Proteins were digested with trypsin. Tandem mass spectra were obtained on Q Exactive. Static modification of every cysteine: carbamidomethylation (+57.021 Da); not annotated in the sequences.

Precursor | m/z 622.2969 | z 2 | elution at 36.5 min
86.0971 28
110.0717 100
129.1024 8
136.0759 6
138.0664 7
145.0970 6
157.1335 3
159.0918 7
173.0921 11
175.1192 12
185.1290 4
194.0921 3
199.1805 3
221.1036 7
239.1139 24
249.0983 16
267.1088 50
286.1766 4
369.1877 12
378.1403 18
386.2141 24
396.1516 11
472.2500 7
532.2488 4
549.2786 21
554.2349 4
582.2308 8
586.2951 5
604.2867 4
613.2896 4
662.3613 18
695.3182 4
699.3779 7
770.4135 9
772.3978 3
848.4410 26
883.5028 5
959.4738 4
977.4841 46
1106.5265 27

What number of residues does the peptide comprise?
It contains 10 residues.

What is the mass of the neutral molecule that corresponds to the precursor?
A neutral mass of 1242.579 Da follows from (m/z − 1.00728) × 2.

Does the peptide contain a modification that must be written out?
The answer is no.

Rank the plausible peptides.
HEEWIYPGGR
Estimated probability: 99%

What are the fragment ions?
immonium L/I at 86.10; immonium H at 110.07; immonium Y at 136.08; immonium W at 159.09; y1 at 175.12; a2 at 239.11; b2-H2O at 249.10; b2 at 267.11; y4-NH3 at 369.19; b3-H2O at 378.14; y4 at 386.21; b3 at 396.15; y5-NH3 at 532.25; y5 at 549.28; a4 at 554.23; b4 at 582.23; parent-H2O++ at 613.29; y6 at 662.36; b5 at 695.32; y7 at 848.44; y8-H2O at 959.47; y8 at 977.48; y9 at 1106.53

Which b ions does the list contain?
b2, b3, b4 and b5.

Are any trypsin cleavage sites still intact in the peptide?
None present.

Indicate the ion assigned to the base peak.
The peak at m/z 110.0717 is immonium H: the immonium ion of histidine.

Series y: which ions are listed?
y1, y4, y5, y6, y7, y8 and y9.